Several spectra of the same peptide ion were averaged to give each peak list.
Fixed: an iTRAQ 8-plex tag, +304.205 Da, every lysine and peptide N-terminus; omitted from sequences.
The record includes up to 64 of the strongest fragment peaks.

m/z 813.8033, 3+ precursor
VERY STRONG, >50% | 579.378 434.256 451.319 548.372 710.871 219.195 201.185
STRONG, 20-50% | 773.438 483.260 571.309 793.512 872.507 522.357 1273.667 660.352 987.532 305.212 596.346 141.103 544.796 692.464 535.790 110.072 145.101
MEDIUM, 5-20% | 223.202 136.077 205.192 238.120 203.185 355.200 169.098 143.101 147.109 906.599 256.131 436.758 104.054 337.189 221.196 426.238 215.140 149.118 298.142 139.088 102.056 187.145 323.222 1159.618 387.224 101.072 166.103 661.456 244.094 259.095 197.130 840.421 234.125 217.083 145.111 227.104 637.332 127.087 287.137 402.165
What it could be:
* EPEIVDTANFLITLGAK: 99%
Modified residues: only the fixed ones
Molecular formula: C97[13C]14H183N25[15N]2O33
Explained intensity: 39%
From protein: UDP-N-acetylglucosamine 1-carboxyvinyltransferase (murA, P0A749)
Position in protein: 188-204
Order not fixed by the main ion series: P2-E3, T7-A8, F10-L11
Fragment assignments:
ion	m/z
y1 +K	451.32
y2 +A	522.36
y3 +G	579.38
y4 +L	692.46
y5 +T	793.51
y6 +I	906.60
b1 +E	434.26
b3 +PE	660.35
b4 +I	773.44
b5 +V	872.51
b6 +D	987.53
b8 +TA	1159.62
b9 +N	1273.67
int. TAN	287.14
int. DTAN	402.17
imm E	102.06
tag ion	305.21

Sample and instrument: Material from Escherichia coli was analysed. Ions fragmented via HCD.